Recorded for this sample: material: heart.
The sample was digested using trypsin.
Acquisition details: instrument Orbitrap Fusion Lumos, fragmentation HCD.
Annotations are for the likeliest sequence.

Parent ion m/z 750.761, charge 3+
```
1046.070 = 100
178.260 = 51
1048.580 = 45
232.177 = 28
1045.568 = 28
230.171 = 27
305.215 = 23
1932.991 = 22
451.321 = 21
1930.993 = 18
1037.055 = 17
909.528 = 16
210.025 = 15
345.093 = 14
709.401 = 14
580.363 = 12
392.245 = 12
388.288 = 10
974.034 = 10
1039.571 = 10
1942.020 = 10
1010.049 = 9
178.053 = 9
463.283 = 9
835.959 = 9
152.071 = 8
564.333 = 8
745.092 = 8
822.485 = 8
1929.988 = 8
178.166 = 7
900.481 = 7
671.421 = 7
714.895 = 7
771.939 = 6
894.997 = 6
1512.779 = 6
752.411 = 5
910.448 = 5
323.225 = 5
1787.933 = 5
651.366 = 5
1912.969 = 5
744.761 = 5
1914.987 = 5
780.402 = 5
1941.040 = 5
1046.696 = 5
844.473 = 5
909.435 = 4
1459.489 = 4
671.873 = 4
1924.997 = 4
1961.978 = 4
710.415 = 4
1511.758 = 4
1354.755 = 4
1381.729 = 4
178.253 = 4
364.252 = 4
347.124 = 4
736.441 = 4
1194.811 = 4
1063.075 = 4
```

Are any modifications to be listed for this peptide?
Yes: a TMTpro tag on the N-terminus, a TMTpro tag on K7 and a TMTpro tag on K12.

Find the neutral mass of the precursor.
First m/z − 1.00728, then × 3: 2249.261 Da.

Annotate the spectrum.
305.215 intact tag
364.252 a1
392.245 b1
451.321 y1
463.283 b2
564.333 b3
580.363 y2
651.366 b4
671.421 y6(2+)
709.401 y3
714.895 b8(2+)
744.761 precursor-18(3+)
745.092 precursor-17(3+)
752.411 a5
780.402 b5
822.485 y4
835.959 b10(2+)
900.481 b11(2+)
909.435 b6
909.528 y5

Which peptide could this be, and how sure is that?
(tmtpro)-SATSEEK(tmtpro)SLEEK(tmtpro)
Certainty: very high